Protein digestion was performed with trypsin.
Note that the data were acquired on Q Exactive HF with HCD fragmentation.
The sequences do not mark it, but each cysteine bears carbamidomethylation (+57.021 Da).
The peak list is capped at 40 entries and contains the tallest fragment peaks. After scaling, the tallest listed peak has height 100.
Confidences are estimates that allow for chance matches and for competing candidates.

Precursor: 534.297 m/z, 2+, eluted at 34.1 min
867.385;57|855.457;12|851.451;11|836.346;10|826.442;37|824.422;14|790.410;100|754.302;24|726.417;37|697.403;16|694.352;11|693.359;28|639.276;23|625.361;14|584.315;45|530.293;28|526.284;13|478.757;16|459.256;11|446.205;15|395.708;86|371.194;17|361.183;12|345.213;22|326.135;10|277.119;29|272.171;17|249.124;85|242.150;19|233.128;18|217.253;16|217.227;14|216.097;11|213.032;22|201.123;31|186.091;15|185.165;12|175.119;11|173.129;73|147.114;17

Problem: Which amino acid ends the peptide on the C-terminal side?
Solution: Arginine, symbol R.

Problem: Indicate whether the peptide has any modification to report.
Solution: No, none to report.

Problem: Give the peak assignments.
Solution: 175.119 is y1, 272.171 is y2, 584.315 is y5, 697.403 is y6, 826.442 is y7, 242.150 is b2, 371.194 is b3

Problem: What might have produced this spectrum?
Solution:
  LQELPQSPR (prob. 99%)